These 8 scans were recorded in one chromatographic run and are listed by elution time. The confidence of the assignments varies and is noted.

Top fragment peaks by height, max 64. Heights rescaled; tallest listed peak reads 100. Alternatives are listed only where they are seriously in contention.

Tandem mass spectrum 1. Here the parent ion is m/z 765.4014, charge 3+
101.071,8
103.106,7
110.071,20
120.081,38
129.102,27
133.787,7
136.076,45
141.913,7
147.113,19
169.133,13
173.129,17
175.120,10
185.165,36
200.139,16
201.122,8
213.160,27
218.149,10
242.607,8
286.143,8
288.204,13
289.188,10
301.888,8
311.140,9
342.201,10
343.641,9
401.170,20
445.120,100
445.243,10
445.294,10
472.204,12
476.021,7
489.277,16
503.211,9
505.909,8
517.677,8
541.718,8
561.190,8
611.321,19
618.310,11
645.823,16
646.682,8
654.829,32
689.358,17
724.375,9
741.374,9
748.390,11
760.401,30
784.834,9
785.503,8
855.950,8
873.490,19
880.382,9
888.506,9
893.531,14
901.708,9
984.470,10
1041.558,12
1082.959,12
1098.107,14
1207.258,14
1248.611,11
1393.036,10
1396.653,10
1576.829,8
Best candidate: VLEELHK[Carbamidomethyl]AEDSLLAAEEAAAK (35%); alternatively VLEELH[Carbamidomethyl]KAEDSLLAAEEAAAK (30%)
These differ only in where the modification sits.
Peak identities (best match):
101.071,8 = n/a
103.106,7 = n/a
110.071,20 = H immonium
120.081,38 = n/a
129.102,27 = y(1)-H2O
133.787,7 = n/a
136.076,45 = n/a
141.913,7 = n/a
147.113,19 = y(1)
169.133,13 = n/a
173.129,17 = n/a
175.120,10 = n/a
185.165,36 = a(2)
200.139,16 = y(2)-H2O
201.122,8 = y(2)-NH3
213.160,27 = b(2)
218.149,10 = y(2)
242.607,8 = n/a
286.143,8 = n/a
288.204,13 = n/a
289.188,10 = y(3)
301.888,8 = n/a
311.140,9 = n/a
342.201,10 = b(3)
343.641,9 = n/a
401.170,20 = internal-AAEE
445.120,100 = n/a
445.243,10 = b(7)-NH3(2+)
445.294,10 = n/a
472.204,12 = n/a
476.021,7 = n/a
489.277,16 = b(8)(2+)
503.211,9 = n/a
505.909,8 = n/a
517.677,8 = n/a
541.718,8 = n/a
561.190,8 = n/a
611.321,19 = b(10)(2+)
618.310,11 = y(6)
645.823,16 = b(11)-H2O(2+)
646.682,8 = n/a
654.829,32 = b(11)(2+)
689.358,17 = y(7)
724.375,9 = n/a
741.374,9 = n/a
748.390,11 = n/a
760.401,30 = n/a
784.834,9 = n/a
785.503,8 = n/a
855.950,8 = y(16)(2+)
873.490,19 = n/a
880.382,9 = n/a
888.506,9 = b(7)-H2O
893.531,14 = n/a
901.708,9 = n/a
984.470,10 = n/a
1041.558,12 = n/a
1082.959,12 = n/a
1098.107,14 = n/a
1207.258,14 = n/a
1248.611,11 = n/a
1393.036,10 = n/a
1396.653,10 = n/a
1576.829,8 = n/a

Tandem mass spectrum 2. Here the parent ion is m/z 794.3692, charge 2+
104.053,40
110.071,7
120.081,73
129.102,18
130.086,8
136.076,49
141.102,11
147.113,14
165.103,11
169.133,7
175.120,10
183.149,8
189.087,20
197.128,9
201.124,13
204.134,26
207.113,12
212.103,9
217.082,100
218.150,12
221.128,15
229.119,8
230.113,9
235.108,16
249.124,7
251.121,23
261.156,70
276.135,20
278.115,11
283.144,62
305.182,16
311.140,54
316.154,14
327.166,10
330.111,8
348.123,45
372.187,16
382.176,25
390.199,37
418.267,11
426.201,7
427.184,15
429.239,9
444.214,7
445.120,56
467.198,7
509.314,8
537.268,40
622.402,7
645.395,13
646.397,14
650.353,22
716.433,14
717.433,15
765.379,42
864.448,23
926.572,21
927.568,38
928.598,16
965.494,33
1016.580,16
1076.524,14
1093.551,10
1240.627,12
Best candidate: TDMFQTVDLFE[Carbamidomethyl]GK (70%)
Peak identities:
104.053,40 = M immonium
110.071,7 = n/a
120.081,73 = F immonium
129.102,18 = y(1)-H2O
130.086,8 = y(1)-NH3
136.076,49 = n/a
141.102,11 = n/a
147.113,14 = y(1)
165.103,11 = n/a
169.133,7 = n/a
175.120,10 = n/a
183.149,8 = n/a
189.087,20 = a(2)
197.128,9 = n/a
201.124,13 = internal-TV
204.134,26 = y(2)
207.113,12 = n/a
212.103,9 = internal-QT-H2O
217.082,100 = b(2)
218.150,12 = n/a
221.128,15 = n/a
229.119,8 = internal-DL
230.113,9 = internal-QT
235.108,16 = n/a
249.124,7 = n/a
251.121,23 = n/a
261.156,70 = n/a
276.135,20 = internal-FQ
278.115,11 = n/a
283.144,62 = n/a
305.182,16 = n/a
311.140,54 = n/a
316.154,14 = internal-TVD
327.166,10 = n/a
330.111,8 = b(3)-H2O
348.123,45 = b(3)
372.187,16 = y(3)-H2O
382.176,25 = n/a
390.199,37 = y(3)
418.267,11 = n/a
426.201,7 = n/a
427.184,15 = n/a
429.239,9 = n/a
444.214,7 = n/a
445.120,56 = n/a
467.198,7 = n/a
509.314,8 = n/a
537.268,40 = y(4)
622.402,7 = n/a
645.395,13 = n/a
646.397,14 = n/a
650.353,22 = y(5)
716.433,14 = n/a
717.433,15 = n/a
765.379,42 = y(6)
864.448,23 = y(7)
926.572,21 = n/a
927.568,38 = n/a
928.598,16 = n/a
965.494,33 = y(8)
1016.580,16 = n/a
1076.524,14 = y(9)-NH3
1093.551,10 = y(9)
1240.627,12 = y(10)

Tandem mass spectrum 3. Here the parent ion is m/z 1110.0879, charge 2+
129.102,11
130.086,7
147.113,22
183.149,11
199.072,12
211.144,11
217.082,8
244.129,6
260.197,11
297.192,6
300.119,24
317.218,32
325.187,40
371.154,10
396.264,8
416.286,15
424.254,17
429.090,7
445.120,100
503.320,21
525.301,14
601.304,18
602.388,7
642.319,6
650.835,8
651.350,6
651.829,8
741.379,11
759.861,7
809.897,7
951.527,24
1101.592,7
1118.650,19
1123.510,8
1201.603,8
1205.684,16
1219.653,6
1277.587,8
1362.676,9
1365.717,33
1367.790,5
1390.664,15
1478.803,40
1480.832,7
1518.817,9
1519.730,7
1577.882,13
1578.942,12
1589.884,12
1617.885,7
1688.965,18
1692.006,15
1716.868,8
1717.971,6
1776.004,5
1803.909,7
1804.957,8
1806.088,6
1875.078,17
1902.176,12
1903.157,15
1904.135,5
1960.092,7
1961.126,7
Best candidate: no reliable match

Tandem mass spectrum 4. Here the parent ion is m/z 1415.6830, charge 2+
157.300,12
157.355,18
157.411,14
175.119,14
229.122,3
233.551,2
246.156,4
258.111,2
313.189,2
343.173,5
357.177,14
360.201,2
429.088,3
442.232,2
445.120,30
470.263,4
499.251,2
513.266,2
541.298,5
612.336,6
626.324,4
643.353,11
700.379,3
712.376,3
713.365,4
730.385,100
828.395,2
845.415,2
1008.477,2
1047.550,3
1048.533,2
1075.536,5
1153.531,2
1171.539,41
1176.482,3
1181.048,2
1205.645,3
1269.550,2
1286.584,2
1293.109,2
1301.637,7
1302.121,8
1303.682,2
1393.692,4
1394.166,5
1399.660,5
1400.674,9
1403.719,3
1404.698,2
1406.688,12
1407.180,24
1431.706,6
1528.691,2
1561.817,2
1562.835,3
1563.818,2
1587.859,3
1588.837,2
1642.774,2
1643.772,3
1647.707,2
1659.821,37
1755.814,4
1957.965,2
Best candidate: VEQIAAIAQELNELDYYDSPSVNAR plus a sodium ion in place of a proton (+21.982 Da), site not determined (90%)
Species: Homo sapiens
Peak identities:
157.300,12 = n/a
157.355,18 = n/a
157.411,14 = n/a
175.119,14 = y(1)
229.122,3 = b(2)
233.551,2 = n/a
246.156,4 = y(2)
258.111,2 = n/a
313.189,2 = internal-QIA
343.173,5 = y(3)-NH3
357.177,14 = b(3)
360.201,2 = y(3)
429.088,3 = n/a
442.232,2 = internal-EQIA
445.120,30 = n/a
470.263,4 = b(4)
499.251,2 = n/a
513.266,2 = n/a
541.298,5 = b(5)
612.336,6 = b(6)
626.324,4 = y(6)-NH3
643.353,11 = y(6)
700.379,3 = n/a
712.376,3 = y(7)-H2O
713.365,4 = y(7)-NH3
730.385,100 = y(7)
828.395,2 = y(8)-NH3
845.415,2 = y(8)
1008.477,2 = y(9)
1047.550,3 = a(10)
1048.533,2 = n/a
1075.536,5 = b(10)
1153.531,2 = y(10)-H2O
1171.539,41 = y(10)
1176.482,3 = n/a
1181.048,2 = y(21)(2+)
1205.645,3 = n/a
1269.550,2 = y(11)-NH3
1286.584,2 = n/a
1293.109,2 = y(23)-NH3(2+)
1301.637,7 = y(23)(2+)
1302.121,8 = n/a
1303.682,2 = n/a
1393.692,4 = n/a
1394.166,5 = n/a
1399.660,5 = y(12)
1400.674,9 = n/a
1403.719,3 = a(13)
1404.698,2 = n/a
1406.688,12 = precursor-H2O(2+)
1407.180,24 = precursor-NH3(2+)
1431.706,6 = b(13)
1528.691,2 = y(13)
1561.817,2 = n/a
1562.835,3 = n/a
1563.818,2 = n/a
1587.859,3 = n/a
1588.837,2 = n/a
1642.774,2 = n/a
1643.772,3 = n/a
1647.707,2 = n/a
1659.821,37 = b(15)
1755.814,4 = y(15)
1957.965,2 = n/a

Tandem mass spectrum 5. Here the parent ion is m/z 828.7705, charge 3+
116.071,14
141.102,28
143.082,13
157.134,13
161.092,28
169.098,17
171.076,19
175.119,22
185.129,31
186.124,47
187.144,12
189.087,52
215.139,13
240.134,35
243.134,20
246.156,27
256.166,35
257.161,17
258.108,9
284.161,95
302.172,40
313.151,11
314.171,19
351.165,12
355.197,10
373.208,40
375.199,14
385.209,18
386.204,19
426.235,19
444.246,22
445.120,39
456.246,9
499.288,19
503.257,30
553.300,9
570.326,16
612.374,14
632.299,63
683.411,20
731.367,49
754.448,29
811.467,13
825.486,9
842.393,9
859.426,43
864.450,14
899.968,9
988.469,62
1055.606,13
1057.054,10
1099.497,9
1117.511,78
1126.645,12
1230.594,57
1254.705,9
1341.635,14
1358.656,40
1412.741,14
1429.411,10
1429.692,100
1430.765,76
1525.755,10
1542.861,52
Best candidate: STIAALEAK[Carbamidomethyl]IAQLEEQVEQEAR (75%)
Peak identities:
116.071,14 = n/a
141.102,28 = n/a
143.082,13 = internal-AA
157.134,13 = internal-IA-CO
161.092,28 = a(2)
169.098,17 = n/a
171.076,19 = b(2)-H2O
175.119,22 = y(1)
185.129,31 = internal-IA
186.124,47 = n/a
187.144,12 = internal-TI-CO
189.087,52 = b(2)
215.139,13 = internal-TI
240.134,35 = n/a
243.134,20 = internal-LE
246.156,27 = y(2)
256.166,35 = internal-IAA
257.161,17 = internal-AK[Carbamidomethyl]
258.108,9 = internal-EQ
284.161,95 = b(3)-H2O
302.172,40 = b(3)
313.151,11 = n/a
314.171,19 = internal-ALE
351.165,12 = n/a
355.197,10 = b(4)-H2O
373.208,40 = b(4)
375.199,14 = y(3)
385.209,18 = internal-AALE
386.204,19 = internal-EAK[Carbamidomethyl]
426.235,19 = b(5)-H2O
444.246,22 = b(5)
445.120,39 = n/a
456.246,9 = n/a
499.288,19 = internal-LEAK[Carbamidomethyl]
503.257,30 = y(4)
553.300,9 = n/a
570.326,16 = n/a
612.374,14 = n/a
632.299,63 = y(5)
683.411,20 = n/a
731.367,49 = y(6)
754.448,29 = n/a
811.467,13 = n/a
825.486,9 = n/a
842.393,9 = y(7)-NH3
859.426,43 = y(7)
864.450,14 = y(14)(2+)
899.968,9 = y(15)(2+)
988.469,62 = y(8)
1055.606,13 = b(10)
1057.054,10 = n/a
1099.497,9 = y(9)-H2O
1117.511,78 = y(9)
1126.645,12 = b(11)
1230.594,57 = y(10)
1254.705,9 = b(12)
1341.635,14 = y(11)-NH3
1358.656,40 = y(11)
1412.741,14 = n/a
1429.411,10 = n/a
1429.692,100 = y(12)
1430.765,76 = n/a
1525.755,10 = y(13)-NH3
1542.861,52 = n/a

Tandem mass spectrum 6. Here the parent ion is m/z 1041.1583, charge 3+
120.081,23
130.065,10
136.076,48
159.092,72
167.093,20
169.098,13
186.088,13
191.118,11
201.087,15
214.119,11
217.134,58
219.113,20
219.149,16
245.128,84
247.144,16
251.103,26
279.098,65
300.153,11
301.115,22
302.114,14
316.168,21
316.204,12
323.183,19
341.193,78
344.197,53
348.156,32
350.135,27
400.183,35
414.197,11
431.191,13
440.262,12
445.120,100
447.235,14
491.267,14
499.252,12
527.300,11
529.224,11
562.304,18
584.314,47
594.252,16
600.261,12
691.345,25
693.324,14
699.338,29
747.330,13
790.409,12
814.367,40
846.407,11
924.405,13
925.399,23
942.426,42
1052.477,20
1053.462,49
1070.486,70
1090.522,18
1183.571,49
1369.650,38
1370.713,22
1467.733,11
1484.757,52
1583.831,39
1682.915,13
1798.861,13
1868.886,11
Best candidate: YDAPFVFAEVNADVVDWIQQDDGSVH[Carbamidomethyl]K (65%); alternatively YDAPFVFAEVNADVVDWIQQDDGSVHK[Carbamidomethyl] (10%)
These differ only in where the modification sits.
Peak identities (best match):
120.081,23 = F immonium
130.065,10 = n/a
136.076,48 = Y immonium
159.092,72 = W immonium
167.093,20 = n/a
169.098,13 = internal-AP
186.088,13 = internal-NA
191.118,11 = internal-FA-CO
201.087,15 = internal-AE
214.119,11 = internal-VN
217.134,58 = internal-PF-CO
219.113,20 = internal-FA
219.149,16 = internal-FV-CO
245.128,84 = internal-PF
247.144,16 = internal-FV
251.103,26 = a(2)
279.098,65 = b(2)
300.153,11 = internal-AEV
301.115,22 = internal-NAD
302.114,14 = internal-DW
316.168,21 = internal-APF
316.204,12 = n/a
323.183,19 = y(2)-H2O
341.193,78 = y(2)
344.197,53 = internal-PFV
348.156,32 = internal-FAE
350.135,27 = b(3)
400.183,35 = internal-VNAD
414.197,11 = internal-AEVN
431.191,13 = internal-DAPF
440.262,12 = y(3)
445.120,100 = n/a
447.235,14 = n/a
491.267,14 = internal-PFVF
499.252,12 = n/a
527.300,11 = n/a
529.224,11 = n/a
562.304,18 = internal-PFVFA
584.314,47 = y(5)
594.252,16 = b(5)
600.261,12 = n/a
691.345,25 = internal-PFVFAE
693.324,14 = b(6)
699.338,29 = y(6)
747.330,13 = n/a
790.409,12 = n/a
814.367,40 = y(7)
846.407,11 = n/a
924.405,13 = n/a
925.399,23 = y(8)-NH3
942.426,42 = y(8)
1052.477,20 = y(9)-H2O
1053.462,49 = y(9)-NH3
1070.486,70 = y(9)
1090.522,18 = n/a
1183.571,49 = y(10)
1369.650,38 = y(11)
1370.713,22 = n/a
1467.733,11 = n/a
1484.757,52 = n/a
1583.831,39 = n/a
1682.915,13 = n/a
1798.861,13 = n/a
1868.886,11 = y(16)

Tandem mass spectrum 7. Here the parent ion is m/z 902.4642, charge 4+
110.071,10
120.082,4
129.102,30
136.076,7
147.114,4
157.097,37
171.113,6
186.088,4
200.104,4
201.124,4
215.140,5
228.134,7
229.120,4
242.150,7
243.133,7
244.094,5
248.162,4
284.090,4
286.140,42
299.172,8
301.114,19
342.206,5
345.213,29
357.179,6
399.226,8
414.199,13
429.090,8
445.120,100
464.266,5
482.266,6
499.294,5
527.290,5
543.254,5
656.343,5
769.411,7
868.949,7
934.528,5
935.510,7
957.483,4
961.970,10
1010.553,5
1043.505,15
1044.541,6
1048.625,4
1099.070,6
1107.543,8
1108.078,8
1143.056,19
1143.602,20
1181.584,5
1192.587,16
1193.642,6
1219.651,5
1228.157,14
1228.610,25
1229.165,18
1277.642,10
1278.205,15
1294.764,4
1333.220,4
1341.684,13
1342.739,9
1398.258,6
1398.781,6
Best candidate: [Carbamyl]-LEIGQDLIQVAVAQYADTVRPEFYFNTHPTK (80%)
Peak identities:
110.071,10 = H immonium
120.082,4 = F immonium
129.102,30 = a(1)
136.076,7 = Y immonium
147.114,4 = y(1)
157.097,37 = b(1)
171.113,6 = internal-IG
186.088,4 = internal-GQ
200.104,4 = internal-AQ
201.124,4 = internal-TV
215.140,5 = internal-EI-CO
228.134,7 = internal-QV
229.120,4 = internal-DL
242.150,7 = internal-IQ
243.133,7 = internal-EI
244.094,5 = internal-QD
248.162,4 = y(2)
284.090,4 = n/a
286.140,42 = b(2)
299.172,8 = internal-IGQ
301.114,19 = internal-GQD
342.206,5 = n/a
345.213,29 = y(3)
357.179,6 = internal-QDL
399.226,8 = b(3)
414.199,13 = y(7)-NH3(2+)
429.090,8 = n/a
445.120,100 = n/a
464.266,5 = y(4)-H2O
482.266,6 = y(4)
499.294,5 = n/a
527.290,5 = n/a
543.254,5 = n/a
656.343,5 = n/a
769.411,7 = n/a
868.949,7 = y(14)(2+)
934.528,5 = n/a
935.510,7 = n/a
957.483,4 = n/a
961.970,10 = y(16)(2+)
1010.553,5 = n/a
1043.505,15 = y(17)(2+)
1044.541,6 = n/a
1048.625,4 = n/a
1099.070,6 = n/a
1107.543,8 = y(18)(2+)
1108.078,8 = n/a
1143.056,19 = y(19)(2+)
1143.602,20 = n/a
1181.584,5 = n/a
1192.587,16 = y(20)(2+)
1193.642,6 = n/a
1219.651,5 = n/a
1228.157,14 = n/a
1228.610,25 = n/a
1229.165,18 = n/a
1277.642,10 = y(22)(2+)
1278.205,15 = n/a
1294.764,4 = n/a
1333.220,4 = n/a
1341.684,13 = y(23)(2+)
1342.739,9 = n/a
1398.258,6 = n/a
1398.781,6 = n/a

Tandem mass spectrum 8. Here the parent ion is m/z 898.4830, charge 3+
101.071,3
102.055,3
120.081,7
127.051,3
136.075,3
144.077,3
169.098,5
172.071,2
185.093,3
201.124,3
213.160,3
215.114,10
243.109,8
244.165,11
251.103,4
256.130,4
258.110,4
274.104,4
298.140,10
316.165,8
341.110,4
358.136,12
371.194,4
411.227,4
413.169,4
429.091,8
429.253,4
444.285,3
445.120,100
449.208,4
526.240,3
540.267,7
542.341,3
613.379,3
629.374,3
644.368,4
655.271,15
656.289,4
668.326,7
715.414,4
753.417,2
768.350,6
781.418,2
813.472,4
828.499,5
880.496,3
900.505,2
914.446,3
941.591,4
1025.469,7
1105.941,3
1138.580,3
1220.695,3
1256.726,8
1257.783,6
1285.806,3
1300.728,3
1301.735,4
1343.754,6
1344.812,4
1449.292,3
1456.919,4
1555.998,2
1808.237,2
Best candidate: [Carbamidomethyl]-NADPAELEQIVLSPAFILAAESLPK (40%)
Peak identities:
101.071,3 = Q immonium
102.055,3 = E immonium
120.081,7 = F immonium
127.051,3 = n/a
136.075,3 = n/a
144.077,3 = a(1)
169.098,5 = n/a
172.071,2 = b(1)
185.093,3 = n/a
201.124,3 = n/a
213.160,3 = n/a
215.114,10 = a(2)
243.109,8 = b(2)
244.165,11 = y(2)
251.103,4 = n/a
256.130,4 = internal-SPA
258.110,4 = n/a
274.104,4 = n/a
298.140,10 = internal-PAE
316.165,8 = internal-PAF
341.110,4 = b(3)-NH3
358.136,12 = b(3)
371.194,4 = internal-LEQ
411.227,4 = internal-PAEL
413.169,4 = internal-DPAE
429.091,8 = n/a
429.253,4 = internal-PAFI
444.285,3 = y(4)
445.120,100 = n/a
449.208,4 = n/a
526.240,3 = n/a
540.267,7 = internal-PAELE
542.341,3 = n/a
613.379,3 = n/a
629.374,3 = n/a
644.368,4 = y(6)
655.271,15 = b(6)
656.289,4 = n/a
668.326,7 = internal-PAELEQ
715.414,4 = n/a
753.417,2 = n/a
768.350,6 = b(7)
781.418,2 = n/a
813.472,4 = n/a
828.499,5 = n/a
880.496,3 = n/a
900.505,2 = n/a
914.446,3 = n/a
941.591,4 = n/a
1025.469,7 = b(9)
1105.941,3 = n/a
1138.580,3 = n/a
1220.695,3 = n/a
1256.726,8 = y(12)
1257.783,6 = n/a
1285.806,3 = n/a
1300.728,3 = n/a
1301.735,4 = n/a
1343.754,6 = y(13)
1344.812,4 = n/a
1449.292,3 = n/a
1456.919,4 = n/a
1555.998,2 = n/a
1808.237,2 = n/a

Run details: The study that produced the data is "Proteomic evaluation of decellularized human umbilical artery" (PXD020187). The specimen is from Homo sapiens. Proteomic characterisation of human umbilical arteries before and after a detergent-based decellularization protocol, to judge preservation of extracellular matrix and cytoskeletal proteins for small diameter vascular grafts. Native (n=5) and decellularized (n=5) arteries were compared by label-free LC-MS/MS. Recorded for this sample: material: umbilical artery; treatment: native (not decellularized). Digestion of the proteins employed trypsin. Acquisition details: instrument LTQ, fragmentation HCD.